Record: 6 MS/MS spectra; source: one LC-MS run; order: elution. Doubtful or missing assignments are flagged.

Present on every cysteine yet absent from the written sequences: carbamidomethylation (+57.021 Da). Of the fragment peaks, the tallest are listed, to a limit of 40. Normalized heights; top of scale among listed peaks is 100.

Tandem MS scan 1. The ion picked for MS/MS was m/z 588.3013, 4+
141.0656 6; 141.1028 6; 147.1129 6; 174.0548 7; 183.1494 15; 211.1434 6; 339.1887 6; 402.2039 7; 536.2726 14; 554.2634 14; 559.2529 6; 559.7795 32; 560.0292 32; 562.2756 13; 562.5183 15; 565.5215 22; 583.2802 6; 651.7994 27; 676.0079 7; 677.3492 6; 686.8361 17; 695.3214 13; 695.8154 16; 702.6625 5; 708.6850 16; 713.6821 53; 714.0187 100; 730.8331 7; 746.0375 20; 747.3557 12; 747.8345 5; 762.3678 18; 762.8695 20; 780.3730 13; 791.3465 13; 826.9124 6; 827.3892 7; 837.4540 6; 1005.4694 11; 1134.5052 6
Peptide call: LPPRQPTVASPAESDEENRQK at M+1
Estimated confidence: probable
Molecular formula: C98H161N31O36
Calculated mass: 2348.1721 Da
Matched intensity: 59%
Backbone bonds with an ion: 11 of 20
Neutral mass: 2349.176 Da (M+1 peak)
Order not shown by the fragments: P3-P6, P11-A12, S14-D15, E16-Q20
Ion assignments:
147.1129 → y1 +K
402.2039 → y6++
1005.4694 → y8 +SD
1134.5052 → y9 +E
651.7994 → y11++ +PA
695.3214 → y12++ +S
730.8331 → y13++ +A
780.3730 → y14++ +V
554.2634 → y15+++ +T
713.6821 → y19+++
746.0375 → y20+++ +P
559.7795 → y20++++
211.1434 → b2 +LP
183.1494 → a2
560.0292 → y20++++ iso1
714.0187 → y19+++ iso1

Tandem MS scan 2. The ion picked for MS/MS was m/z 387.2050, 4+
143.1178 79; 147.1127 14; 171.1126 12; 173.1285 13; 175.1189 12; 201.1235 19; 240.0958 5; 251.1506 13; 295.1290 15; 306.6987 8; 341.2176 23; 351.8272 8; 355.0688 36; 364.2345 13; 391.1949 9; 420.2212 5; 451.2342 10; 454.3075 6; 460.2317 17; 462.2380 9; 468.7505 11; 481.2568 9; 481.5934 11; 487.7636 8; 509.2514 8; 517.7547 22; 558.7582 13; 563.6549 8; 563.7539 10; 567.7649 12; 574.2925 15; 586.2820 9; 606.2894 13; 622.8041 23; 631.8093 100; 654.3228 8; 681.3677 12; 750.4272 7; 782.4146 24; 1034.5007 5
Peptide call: IGIDIDHTQSYRK
Estimated confidence: confident
Molecular formula: C67H108N20O22
Calculated mass: 1544.7947 Da
Matched intensity: 48%
Backbone bonds with an ion: 7 of 12
Neutral mass: 1544.791 Da
Order not shown by the fragments: I1-G2, D6-H7, Q9-R12
Ion assignments:
147.1127 → y1 +K
681.3677 → y5
782.4146 → y6 +T
1034.5007 → y8 +DH
517.7547 → y8++
574.2925 → y9++ +I
631.8093 → y10++ +D
171.1126 → b2 +IG
451.2342 → y7-H2O++
622.8041 → y10-H2O++
143.1178 → a2

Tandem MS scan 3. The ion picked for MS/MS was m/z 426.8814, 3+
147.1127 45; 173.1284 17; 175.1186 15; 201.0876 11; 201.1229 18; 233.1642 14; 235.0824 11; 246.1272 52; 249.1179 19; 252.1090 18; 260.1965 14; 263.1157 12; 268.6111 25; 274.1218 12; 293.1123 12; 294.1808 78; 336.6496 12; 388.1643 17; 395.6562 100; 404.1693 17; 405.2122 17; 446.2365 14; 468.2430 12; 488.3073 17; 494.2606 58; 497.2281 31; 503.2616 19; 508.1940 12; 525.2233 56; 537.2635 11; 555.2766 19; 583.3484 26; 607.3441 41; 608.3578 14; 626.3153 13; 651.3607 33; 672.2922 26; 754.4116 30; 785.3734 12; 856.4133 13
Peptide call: (carb)-MVNHFIAEFK
Estimated confidence: confident
Molecular formula: C59H87N15O15S
Calculated mass: 1277.6227 Da
Matched intensity: 59%
Backbone bonds with an ion: 8 of 9
Neutral mass: 1277.622 Da
Order not shown by the fragments: M1-V2
Ion assignments:
147.1127 → y1 +K
294.1808 → y2 +F
494.2606 → y4 +AE
607.3441 → y5 +I
754.4116 → y6 +F
446.2365 → y7++ +H
503.2616 → y8++ +N
274.1218 → b2 +(carb)-MV
388.1643 → b3 +N
525.2233 → b4 +H
263.1157 → b4++
672.2922 → b5 +F
336.6496 → b5++
785.3734 → b6 +I
856.4133 → b7 +A
405.2122 → y3-H2O
508.1940 → b4-NH3
246.1272 → a2
497.2281 → a4
201.0876 → internal AE
252.1090 → internal NH

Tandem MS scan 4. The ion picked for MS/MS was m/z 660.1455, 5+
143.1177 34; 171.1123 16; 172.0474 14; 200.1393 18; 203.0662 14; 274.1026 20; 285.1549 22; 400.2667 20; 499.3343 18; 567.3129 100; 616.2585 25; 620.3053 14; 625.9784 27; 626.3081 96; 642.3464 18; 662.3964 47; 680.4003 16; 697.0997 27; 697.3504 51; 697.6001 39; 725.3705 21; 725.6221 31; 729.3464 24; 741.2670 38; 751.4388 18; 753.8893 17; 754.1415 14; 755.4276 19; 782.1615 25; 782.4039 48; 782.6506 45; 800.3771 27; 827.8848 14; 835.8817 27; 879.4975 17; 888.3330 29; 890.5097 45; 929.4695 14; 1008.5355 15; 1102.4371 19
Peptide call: AVNILPNRVVGSVGQHTGEPVEELALSHCGR at M+1
Estimated confidence: possible
Neutral mass: 3295.691 Da (M+1 peak)
Ion assignments:
616.2585 → y5
729.3464 → y6 +L
800.3771 → y7 +A
827.8848 → y15++
171.1123 → b2 +AV
285.1549 → b3 +N
143.1177 → a2

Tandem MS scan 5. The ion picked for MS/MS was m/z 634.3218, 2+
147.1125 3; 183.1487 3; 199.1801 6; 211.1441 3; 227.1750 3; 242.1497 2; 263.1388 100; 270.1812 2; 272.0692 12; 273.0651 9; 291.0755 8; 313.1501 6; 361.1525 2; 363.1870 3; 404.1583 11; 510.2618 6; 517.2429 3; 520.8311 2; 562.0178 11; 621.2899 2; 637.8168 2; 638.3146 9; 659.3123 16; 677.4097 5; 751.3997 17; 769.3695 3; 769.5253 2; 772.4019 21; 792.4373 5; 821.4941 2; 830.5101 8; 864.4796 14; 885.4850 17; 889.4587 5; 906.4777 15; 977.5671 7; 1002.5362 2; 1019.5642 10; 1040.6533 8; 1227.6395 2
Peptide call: (carb)-SCLLLQFTDK
Estimated confidence: confident
Molecular formula: C55H90N14O18S
Calculated mass: 1266.6278 Da
Matched intensity: 23%
Backbone bonds with an ion: 6 of 9
Neutral mass: 1266.629 Da
Order not shown by the fragments: S1-C2, Q6-F7, T8-D9
Ion assignments:
147.1125 → y1 +K
363.1870 → y3 +TD
638.3146 → y5 +QF
751.3997 → y6 +L
864.4796 → y7 +L
977.5671 → y8 +L
291.0755 → b2 +(carb)-SC
404.1583 → b3 +L
517.2429 → b4 +L
621.2899 → y5-NH3
273.0651 → b2-H2O

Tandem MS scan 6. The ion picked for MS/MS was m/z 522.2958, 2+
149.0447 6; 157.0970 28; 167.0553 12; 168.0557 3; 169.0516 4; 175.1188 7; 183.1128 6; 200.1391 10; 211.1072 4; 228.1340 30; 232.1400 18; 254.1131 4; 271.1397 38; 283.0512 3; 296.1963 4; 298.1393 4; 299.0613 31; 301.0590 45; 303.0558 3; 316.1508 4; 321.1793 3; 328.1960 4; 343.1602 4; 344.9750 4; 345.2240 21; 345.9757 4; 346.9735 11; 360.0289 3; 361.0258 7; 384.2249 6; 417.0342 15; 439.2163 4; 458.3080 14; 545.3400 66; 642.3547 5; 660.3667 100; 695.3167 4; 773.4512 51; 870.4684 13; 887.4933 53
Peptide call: (carb)-LNLDSIIGR
Estimated confidence: confident
Molecular formula: C44H78N14O15
Calculated mass: 1042.5771 Da
Matched intensity: 73%
Backbone bonds with an ion: 8 of 8
Neutral mass: 1042.577 Da
Order not shown by the fragments: none
Ion assignments:
175.1188 → y1 +R
232.1400 → y2 +G
345.2240 → y3 +I
458.3080 → y4 +I
545.3400 → y5 +S
660.3667 → y6 +D
773.4512 → y7 +L
887.4933 → y8 +N
157.0970 → b1 +(carb)-L
271.1397 → b2 +N
384.2249 → b3 +L
328.1960 → y3-NH3
642.3547 → y6-H2O
870.4684 → y8-NH3
254.1131 → b2-NH3
200.1391 → internal NL-CO
228.1340 → internal NL
298.1393 → internal LDS-H2O
316.1508 → internal LDS
343.1602 → internal NLD

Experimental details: Species: Homo sapiens. Recorded for this sample: strain: NB4; material: cells; medium: RPMI-1640; method: label-free nanoLC-MS/MS, Q Exactive, Top10 HCD. The proteins were cleaved with trypsin. Tandem mass spectra were obtained by HCD.